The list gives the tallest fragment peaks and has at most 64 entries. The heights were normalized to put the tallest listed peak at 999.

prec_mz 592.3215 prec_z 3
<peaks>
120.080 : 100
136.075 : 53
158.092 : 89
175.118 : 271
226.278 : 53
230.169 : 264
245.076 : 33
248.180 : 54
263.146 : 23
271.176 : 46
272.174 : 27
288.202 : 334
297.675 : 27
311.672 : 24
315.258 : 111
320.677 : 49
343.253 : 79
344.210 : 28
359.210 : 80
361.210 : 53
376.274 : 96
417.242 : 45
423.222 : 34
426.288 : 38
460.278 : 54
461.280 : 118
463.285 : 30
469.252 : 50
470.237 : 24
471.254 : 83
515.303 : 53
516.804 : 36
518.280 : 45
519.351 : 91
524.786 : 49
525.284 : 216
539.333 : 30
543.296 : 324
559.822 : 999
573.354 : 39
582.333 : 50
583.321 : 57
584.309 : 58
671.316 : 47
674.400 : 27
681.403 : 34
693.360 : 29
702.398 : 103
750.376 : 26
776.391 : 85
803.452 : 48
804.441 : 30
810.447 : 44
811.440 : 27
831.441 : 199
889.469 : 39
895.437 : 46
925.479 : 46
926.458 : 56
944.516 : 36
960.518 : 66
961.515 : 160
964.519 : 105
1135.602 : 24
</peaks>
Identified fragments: {"y1 +R": 175.118, "y2 +P": 272.174, "y4 +NT[Dehydrated]": 469.252, "y5 +I": 582.333, "y6 +V": 681.403, "y7 +E": 810.447, "y8 +D": 925.479, "y10 +PI": 1135.602, "b1 +[TMT6plex]-E": 359.210, "b3 +PS": 543.296, "y1-NH3": 158.092, "b3-H2O": 525.284, "a3": 515.303, "int(PPID)": 423.222, "tag ion": 230.169}
Shortlist:
* [TMT6plex]-EPSPPIDEVINT[Dehydrated]PR	85%
Theoretical neutral mass: 1773.9464 Da; Precursor mass error: -2.1 ppm; Matched intensity: 28%; Source protein: Importin subunit alpha-7 (KPNA6, O60684); Protein positions: 111-124; Neutral mass: 1773.943 Da

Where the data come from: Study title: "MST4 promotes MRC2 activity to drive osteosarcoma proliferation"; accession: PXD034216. organism=Homo sapiens. Conditions of this sample: strain: SaOS-2; material: osteosarcoma cells; tmt mix: MST4 overexpression and empty vector control, three replicates each. The sample was digested using trypsin. The mass spectrometer used was Orbitrap Fusion, with HCD as the fragmentation method.